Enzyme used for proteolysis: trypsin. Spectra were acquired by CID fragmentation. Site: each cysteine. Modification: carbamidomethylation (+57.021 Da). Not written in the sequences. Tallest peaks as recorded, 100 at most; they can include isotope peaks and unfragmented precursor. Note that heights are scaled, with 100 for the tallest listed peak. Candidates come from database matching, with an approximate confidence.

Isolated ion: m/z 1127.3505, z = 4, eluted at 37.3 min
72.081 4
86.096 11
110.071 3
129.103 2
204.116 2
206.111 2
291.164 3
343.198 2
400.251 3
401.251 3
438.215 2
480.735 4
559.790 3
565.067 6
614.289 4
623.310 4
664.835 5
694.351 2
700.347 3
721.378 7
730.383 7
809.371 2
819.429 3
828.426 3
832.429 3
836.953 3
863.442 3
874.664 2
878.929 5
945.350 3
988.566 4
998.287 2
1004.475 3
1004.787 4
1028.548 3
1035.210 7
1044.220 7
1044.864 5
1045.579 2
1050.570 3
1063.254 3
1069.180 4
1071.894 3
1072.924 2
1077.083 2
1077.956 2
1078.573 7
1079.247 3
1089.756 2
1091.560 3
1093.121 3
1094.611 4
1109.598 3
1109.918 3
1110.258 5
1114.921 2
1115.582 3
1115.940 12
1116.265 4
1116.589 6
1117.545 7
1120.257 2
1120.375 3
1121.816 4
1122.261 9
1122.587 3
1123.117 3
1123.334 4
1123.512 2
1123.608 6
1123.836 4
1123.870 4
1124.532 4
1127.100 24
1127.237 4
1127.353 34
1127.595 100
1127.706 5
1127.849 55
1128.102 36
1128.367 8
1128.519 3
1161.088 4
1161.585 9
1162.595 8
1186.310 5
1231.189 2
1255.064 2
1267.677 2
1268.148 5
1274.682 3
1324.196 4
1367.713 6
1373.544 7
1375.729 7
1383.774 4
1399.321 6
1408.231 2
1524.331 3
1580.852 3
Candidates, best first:
#1 IRNDDLNYIQTLLTVSLTLHLLQADEHTLPIAADLMTSSR at M+1, 0.80
Neutral mass: 4505.373 Da (M+1 peak)
Fragment matches:
m/z 1127.595: prec⁴⁺ iso2
m/z 1127.849: prec⁴⁺ iso3
m/z 1127.353: prec⁴⁺ iso1
m/z 1127.100: prec⁴⁺
m/z 86.096: Imm-L/I
m/z 1161.585: y(11)
m/z 1162.595: y(11) iso1
m/z 1117.545: b(9)
m/z 721.378: b(12)-H2O²⁺
m/z 730.383: b(12)²⁺
m/z 1375.729: y(13)
m/z 1044.220: b(27)³⁺
m/z 878.929: y(16)²⁺
m/z 664.835: b(11)-H2O²⁺
m/z 72.081: Imm-V
m/z 614.289: b(5)
m/z 623.310: b(10)²⁺
m/z 828.426: b(14)-H2O²⁺
m/z 1091.560: y(20)²⁺
m/z 1028.548: b(18)-H2O²⁺
m/z 1004.475: b(8)
m/z 1115.582: b(29)³⁺
m/z 110.071: Imm-H
m/z 1274.682: y(12)
m/z 809.371: y(7)
m/z 343.198: int IQT
m/z 694.351: y(6)
m/z 1408.231: y(26)-NH3²⁺